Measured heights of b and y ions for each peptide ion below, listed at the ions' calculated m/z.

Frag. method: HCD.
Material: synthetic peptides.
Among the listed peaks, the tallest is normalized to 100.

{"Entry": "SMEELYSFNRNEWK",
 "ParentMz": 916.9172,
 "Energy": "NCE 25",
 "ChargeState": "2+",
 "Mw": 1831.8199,
 "ms2": [[1500.642,100,"b12"],[333.192,99,"y2"],[1080.522,92,"y8"],[1243.585,88,"y9"],[807.881,46,"y12^2"],[477.165,45,"b4"],[743.360,41,"y11^2"],[147.113,34,"y1"],[1686.722,31,"b13"],[590.249,30,"b5"],[993.490,29,"y7"],[219.080,27,"b2"],[1356.670,27,"y10"],[348.122,24,"b3"],[678.838,23,"y10^2"],[846.422,16,"y6"],[753.312,14,"b6"],[873.401,12,"y13^2"],[843.865,12,"b13^2"],[576.278,10,"y4"],[1257.557,10,"b10"],[622.296,10,"y9^2"],[750.825,7,"b12^2"],[732.379,6,"y5"],[1371.600,6,"b11"]]}

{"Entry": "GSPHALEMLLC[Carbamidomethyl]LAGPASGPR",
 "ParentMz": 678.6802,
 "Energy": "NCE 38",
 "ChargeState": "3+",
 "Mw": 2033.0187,
 "ms2": [[641.337,100,"y7"],[712.374,97,"y8"],[412.192,66,"b8^2"],[985.488,61,"y10"],[823.377,54,"b8"],[936.461,45,"b9"],[584.315,45,"y6"],[825.458,39,"y9"],[468.734,20,"b9^2"],[1049.545,15,"b10"],[416.225,14,"y4"],[292.661,11,"y6^2"],[487.262,10,"y5"],[329.193,8,"y3"],[175.119,7,"y1"],[1098.572,6,"y11"],[1209.575,4,"b11"],[272.172,4,"y2"],[525.276,3,"b10^2"],[321.172,2,"y7^2"],[242.114,1,"b3"]]}

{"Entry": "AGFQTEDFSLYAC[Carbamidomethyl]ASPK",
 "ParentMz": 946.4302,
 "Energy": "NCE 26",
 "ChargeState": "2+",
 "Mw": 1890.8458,
 "ms2": [[996.482,100,"y9"],[1488.667,95,"y13"],[276.134,79,"b3"],[796.366,78,"y7"],[1258.577,77,"y11"],[1387.620,69,"y12"],[1143.550,59,"y10"],[633.302,58,"y6"],[244.166,56,"y2"],[1259.558,55,"b11"],[909.450,46,"y8"],[331.198,42,"y3"],[404.193,41,"b4"],[634.283,30,"b6"],[505.241,25,"b5"],[749.310,19,"b7"],[1490.626,19,"b13"],[402.235,14,"y4"],[896.378,10,"b8"],[1616.726,6,"y14"],[808.867,6,"y14^2"],[147.113,5,"y1"],[983.411,4,"b9"],[1096.495,4,"b10"]]}

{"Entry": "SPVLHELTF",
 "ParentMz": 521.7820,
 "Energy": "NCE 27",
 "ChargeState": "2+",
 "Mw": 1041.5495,
 "ms2": [[166.086,100,"y1"],[776.430,57,"b7"],[267.134,56,"y2"],[877.478,47,"b8"],[663.346,30,"b6"],[439.243,21,"b8^2"],[478.266,20,"y8^2"],[858.472,17,"y7"],[185.092,15,"b2"],[759.404,12,"y6"],[388.719,11,"b7^2"],[284.160,9,"b3"],[646.320,8,"y5"],[534.303,7,"b5"],[332.177,6,"b6^2"],[955.525,4,"y8"],[397.245,2,"b4"],[429.740,2,"y7^2"]]}

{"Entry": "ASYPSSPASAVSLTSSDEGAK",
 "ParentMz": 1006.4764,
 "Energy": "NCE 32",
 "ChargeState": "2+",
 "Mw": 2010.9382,
 "ms2": [[1419.696,100,"y15"],[994.469,95,"y10"],[794.353,54,"y8"],[845.910,48,"y18^2"],[1093.537,45,"y11"],[693.305,35,"y7"],[1251.606,35,"y13"],[1164.574,29,"y12"],[404.214,27,"y4"],[907.437,25,"y9"],[710.352,20,"y15^2"],[275.171,20,"y3"],[606.273,17,"y6"],[1506.728,16,"y16"],[1690.813,16,"y18"],[927.442,15,"y19^2"],[1322.643,14,"y14"],[1593.760,12,"y17"],[519.241,11,"y5"],[147.113,7,"y1"],[753.868,7,"y16^2"],[593.257,5,"b6"],[419.193,5,"b4"],[322.140,5,"b3"],[218.150,4,"y2"],[159.076,4,"b2"],[761.346,3,"b8"],[848.378,3,"b9"],[919.416,2,"b10"],[690.309,2,"b7"],[1018.484,1,"b11"],[506.225,1,"b5"]]}

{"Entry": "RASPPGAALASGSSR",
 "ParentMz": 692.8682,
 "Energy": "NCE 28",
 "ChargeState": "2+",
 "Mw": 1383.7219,
 "ms2": [[1070.559,100,"y12"],[535.783,96,"y12^2"],[315.178,63,"b3"],[1228.628,61,"y14"],[175.119,55,"y1"],[892.500,49,"b10"],[1157.591,26,"y13"],[1210.617,23,"b14"],[708.379,20,"b8"],[564.274,19,"y6"],[446.754,18,"b10^2"]]}

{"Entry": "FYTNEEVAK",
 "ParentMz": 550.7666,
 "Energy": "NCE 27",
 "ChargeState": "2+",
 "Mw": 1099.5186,
 "ms2": [[790.394,100,"y7"],[311.139,19,"b2"],[953.457,18,"y8"],[689.346,16,"y6"],[147.113,11,"y1"],[575.304,5,"y5"],[218.150,5,"y2"],[477.232,4,"y8^2"],[317.218,4,"y3"],[446.261,4,"y4"],[412.187,3,"b3"],[395.701,2,"y7^2"],[655.272,1,"b5"],[883.383,1,"b7"]]}

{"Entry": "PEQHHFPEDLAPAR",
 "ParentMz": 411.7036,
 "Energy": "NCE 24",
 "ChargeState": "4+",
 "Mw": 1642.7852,
 "ms2": [[559.239,100,"b9^2"],[343.209,77,"y3"],[615.781,34,"b10^2"],[172.108,15,"y3^2"],[175.119,12,"y1"],[414.246,10,"y4"],[776.347,8,"b6"],[246.156,6,"y2"],[501.725,6,"b8^2"],[373.161,5,"b9^3"],[1117.470,5,"b9"],[629.279,4,"b5"],[207.627,2,"y4^2"],[227.103,2,"b2"],[651.299,2,"b11^2"],[388.677,1,"b6^2"]]}

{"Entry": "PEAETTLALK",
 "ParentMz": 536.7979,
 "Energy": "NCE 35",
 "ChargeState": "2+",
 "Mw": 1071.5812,
 "ms2": [[227.103,100,"b2"],[846.493,84,"y8"],[147.113,61,"y1"],[975.536,50,"y9"],[260.197,28,"y2"],[298.140,27,"b3"],[331.234,26,"y3"],[646.413,20,"y6"],[775.456,16,"y7"],[427.182,15,"b4"],[545.366,13,"y5"],[444.318,12,"y4"],[629.278,9,"b6"],[742.362,9,"b7"],[488.271,8,"y9^2"],[813.399,8,"b8"]]}